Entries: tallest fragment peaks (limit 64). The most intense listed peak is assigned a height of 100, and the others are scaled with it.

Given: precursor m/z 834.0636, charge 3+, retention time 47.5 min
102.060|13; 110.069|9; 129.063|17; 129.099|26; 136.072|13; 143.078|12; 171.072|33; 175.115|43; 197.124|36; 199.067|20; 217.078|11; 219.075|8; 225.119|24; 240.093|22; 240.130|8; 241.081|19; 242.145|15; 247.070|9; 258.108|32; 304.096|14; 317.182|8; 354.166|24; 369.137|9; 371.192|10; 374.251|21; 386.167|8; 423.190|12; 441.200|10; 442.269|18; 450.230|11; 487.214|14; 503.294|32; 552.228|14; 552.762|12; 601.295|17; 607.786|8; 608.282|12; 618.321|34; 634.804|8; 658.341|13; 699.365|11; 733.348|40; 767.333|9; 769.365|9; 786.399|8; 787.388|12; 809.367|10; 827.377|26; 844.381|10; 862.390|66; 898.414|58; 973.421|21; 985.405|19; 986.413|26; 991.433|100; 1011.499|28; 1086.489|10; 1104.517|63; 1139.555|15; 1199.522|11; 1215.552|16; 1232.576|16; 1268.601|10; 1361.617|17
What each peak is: y3+ = 374.251, y4+ = 503.294, y5+ = 618.321, y6+ = 733.348, y7+ = 862.390, y8+ = 991.433, y9+ = 1104.517, y9++ = 552.762, y10+ = 1232.576, y11+ = 1361.617, b3+ = 354.166, b4+ = 441.200, b7+ = 827.377, b8+ = 898.414, b9+ = 1011.499, b10+ = 1139.555, b11+ = 1268.601, b11++ = 634.804, y5-NH3+ = 601.295, y7-H2O+ = 844.381, y8-H2O+ = 973.421, y8-H2O++ = 487.214, y10-NH3+ = 1215.552, y10-H2O++ = 607.786, y10-NH3++ = 608.282, b4-H2O+ = 423.190, b5-H2O+ = 552.228, b7-H2O+ = 809.367, QE internal = 258.108, LQE internal = 371.192, QEQ internal = 386.167, KEAL internal = 442.269
Sequence: (pyro)-QIESEKEALQEQLEEDDEAKR
Estimated confidence: firm
PTMs: cyclisation to pyroglutamate on the N-terminus | Precursor mass error: +3.1 ppm | Intensity explained: 61% | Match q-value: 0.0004 | Neutral mass: 2499.169 Da | Order not fixed by the main ion series: Q1-E3, E5-E7, A19-R21

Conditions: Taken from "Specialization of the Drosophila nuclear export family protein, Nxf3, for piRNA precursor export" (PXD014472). Sample from Drosophila melanogaster. Ovaries from about 100 w1118 flies lysed in RIPA buffer, Nxf3 immunoprecipitated with an antibody on protein A/G magnetic beads, trypsin-digested on beads, analysed on a Q Exactive HF and searched with SequestHT in Proteome Discoverer 2.2. Sample details: strain: w1118; material: ovary; genotype: wild type (control); time: 3-5 days old; treatment: Nxf3 immunoprecipitation; extract: anti-Nxf3 immunoprecipitate, on-bead trypsin digest. Digestion was done with trypsin. The instrument in this experiment was Q Exactive HF; ions were fragmented by HCD.